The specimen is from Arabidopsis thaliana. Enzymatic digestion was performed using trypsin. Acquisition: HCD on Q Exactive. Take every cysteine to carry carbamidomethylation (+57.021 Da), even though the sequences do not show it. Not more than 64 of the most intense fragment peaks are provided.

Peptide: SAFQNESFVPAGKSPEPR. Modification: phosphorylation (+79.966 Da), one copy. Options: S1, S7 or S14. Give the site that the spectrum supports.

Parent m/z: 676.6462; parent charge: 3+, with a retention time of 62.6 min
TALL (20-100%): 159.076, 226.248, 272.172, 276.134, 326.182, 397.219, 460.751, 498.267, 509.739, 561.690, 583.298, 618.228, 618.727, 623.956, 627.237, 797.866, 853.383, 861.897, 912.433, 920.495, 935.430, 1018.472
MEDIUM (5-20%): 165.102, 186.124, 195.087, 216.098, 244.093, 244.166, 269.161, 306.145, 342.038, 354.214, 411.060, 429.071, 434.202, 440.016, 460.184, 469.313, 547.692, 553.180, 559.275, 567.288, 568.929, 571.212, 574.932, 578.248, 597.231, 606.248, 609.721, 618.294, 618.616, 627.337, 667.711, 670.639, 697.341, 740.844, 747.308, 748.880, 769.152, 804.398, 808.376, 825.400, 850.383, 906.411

Looking at y9++ at 509.739, y10++ at 559.275 and y9+ at 1018.472, the match is with S14, not with S7. With the modification on S14 there is a fit to y9++ at 509.739, y14++ at 797.866 and y9+ at 1018.472; with it on S1 there is not. The site is S14, and the peptide is written SAFQNESFVPAGKS(ph)PEPR.

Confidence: firm, 99%
Ion assignments:
ion	m/z
b2+	159.076
internal GK	186.124
internal NE-CO	216.098
internal NE	244.093
y2+	272.172
internal FQ	276.134
b3+	306.145
internal PAGK	354.214
b4+	434.202
y9-H3PO4++	460.751
y4+	498.267
y9++	509.739
y10++	559.275
y5-H3PO4+	567.288
y15+++	574.932
y16+++	623.956
y12-H3PO4++	627.337
precursor-H2O+++	670.639
y13++	740.844
y14-H3PO4++	748.880
y14++	797.866
y7+	850.383
y15-NH3++	853.383
y15++	861.897
y9-H3PO4+	920.495
y16++	935.430
y9+	1018.472